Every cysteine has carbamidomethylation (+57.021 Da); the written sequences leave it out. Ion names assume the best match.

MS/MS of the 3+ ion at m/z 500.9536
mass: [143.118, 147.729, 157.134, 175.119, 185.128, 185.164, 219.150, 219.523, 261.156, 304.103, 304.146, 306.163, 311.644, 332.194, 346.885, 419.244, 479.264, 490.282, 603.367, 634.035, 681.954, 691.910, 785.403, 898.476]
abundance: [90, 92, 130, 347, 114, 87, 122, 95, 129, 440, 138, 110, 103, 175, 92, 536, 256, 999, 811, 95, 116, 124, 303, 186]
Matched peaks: y1 (175.119), y2 (306.163), y3 (419.244), y4 (490.282), y5 (603.367), b7 (785.403), b8 (898.476), internal LA-28 (157.134), internal LA (185.128)
Sequence: LKDLEEGILALMR, probability 99%
Formula: C66H117N17O20S
Theoretical neutral mass: 1499.8382 Da
Precursor error: +0.5 ppm
Backbone bonds with an ion: 6 of 12
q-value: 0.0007
Observed mass: 1499.839 Da
Residues whose order the peaks leave open: L1-G7

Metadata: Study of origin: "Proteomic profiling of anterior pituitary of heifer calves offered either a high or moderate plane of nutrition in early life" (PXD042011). The sample was prepared from Bos taurus. The sample: material: anterior pituitary; time: 21 weeks of age. Enzymatic digestion was performed using trypsin. Data were collected with HCD fragmentation on Q Exactive HF.